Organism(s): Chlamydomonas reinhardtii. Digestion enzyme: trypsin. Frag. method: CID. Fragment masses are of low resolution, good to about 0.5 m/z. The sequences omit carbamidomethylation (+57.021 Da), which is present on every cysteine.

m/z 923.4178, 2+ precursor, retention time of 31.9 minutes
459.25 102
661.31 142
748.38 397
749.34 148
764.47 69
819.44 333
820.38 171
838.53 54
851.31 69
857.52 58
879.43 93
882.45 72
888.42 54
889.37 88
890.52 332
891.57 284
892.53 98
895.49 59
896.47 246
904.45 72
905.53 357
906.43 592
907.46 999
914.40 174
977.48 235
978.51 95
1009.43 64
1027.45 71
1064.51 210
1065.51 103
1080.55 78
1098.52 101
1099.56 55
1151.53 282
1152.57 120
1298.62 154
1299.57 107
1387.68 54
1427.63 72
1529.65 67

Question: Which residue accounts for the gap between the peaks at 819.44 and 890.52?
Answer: Peak-to-peak difference 71.08; matches alanine (A), residue mass 71.04.

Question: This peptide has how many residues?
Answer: It contains 19 residues.

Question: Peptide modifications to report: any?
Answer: Yes. Present: oxidation on M6.

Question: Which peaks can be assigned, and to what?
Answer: 459.25 (y(5)), 661.31 (y(7)), 748.38 (y(8)), 819.44 (y(9)), 890.52 (y(10)), 977.48 (y(11)), 1064.51 (y(12)), 1151.53 (y(13)), 1298.62 (y(14)), 1427.63 (y(15)), 838.53 (y(17)++), 1027.45 (b(10)), 1098.52 (b(11)), 1387.68 (b(14)), 1529.65 (b(16)), 764.47 (b(7)-H2O), 851.31 (b(8)-H2O), 1009.43 (b(10)-H2O), 1080.55 (b(11)-H2O), 914.40 (prec-H2O++), 749.34 (y(8) M+1), 820.38 (y(9) M+1), 978.51 (y(11) M+1), 1065.51 (y(12) M+1), 1099.56 (b(11) M+1), 1152.57 (y(13) M+1), 1299.57 (y(14) M+1)

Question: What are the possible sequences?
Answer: LGFTEM[+15.9949]SSSAASSDAAAAR
Reliability: 99%

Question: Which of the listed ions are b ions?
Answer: b10, b11, b14 and b16.

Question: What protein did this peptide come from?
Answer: cysteine--tRNA ligase (CHLRE_03g169850v5, A0A2K3DWZ7), residues 589 to 607.